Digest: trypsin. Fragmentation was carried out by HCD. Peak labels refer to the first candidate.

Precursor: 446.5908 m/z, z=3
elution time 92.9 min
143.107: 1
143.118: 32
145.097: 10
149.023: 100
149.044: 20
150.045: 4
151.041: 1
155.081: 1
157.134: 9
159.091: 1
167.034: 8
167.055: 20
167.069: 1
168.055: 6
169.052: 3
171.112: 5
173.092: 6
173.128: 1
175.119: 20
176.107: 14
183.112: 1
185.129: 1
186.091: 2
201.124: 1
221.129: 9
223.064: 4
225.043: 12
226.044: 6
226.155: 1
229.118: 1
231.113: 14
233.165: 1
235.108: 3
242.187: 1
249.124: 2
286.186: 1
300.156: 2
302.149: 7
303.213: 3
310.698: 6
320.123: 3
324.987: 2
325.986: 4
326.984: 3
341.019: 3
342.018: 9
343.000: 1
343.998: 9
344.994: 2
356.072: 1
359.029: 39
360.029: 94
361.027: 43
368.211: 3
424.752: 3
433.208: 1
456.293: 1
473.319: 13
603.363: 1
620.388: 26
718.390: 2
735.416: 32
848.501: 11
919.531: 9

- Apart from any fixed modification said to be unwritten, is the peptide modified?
  The answer is no.

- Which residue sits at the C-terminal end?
  Arginine [R].

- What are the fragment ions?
  175.119	y1
303.213	y2
473.319	y4
620.388	y5
310.698	y5^2+
735.416	y6
368.211	y6^2+
848.501	y7
424.752	y7^2+
919.531	y8
171.112	b2
286.186	y2-NH3
456.293	y4-NH3
603.363	y5-NH3
143.118	a2
300.156	int(AID)
320.123	int(DFG)
433.208	int(IDFG)

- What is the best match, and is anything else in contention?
  GLFTAIDFGLKR
Match probability: 99%

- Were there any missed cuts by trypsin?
  Number missed: 1, directly after K11.

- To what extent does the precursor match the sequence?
  The calculated m/z equals 446.5907; accordingly, the error equals +0.2 ppm.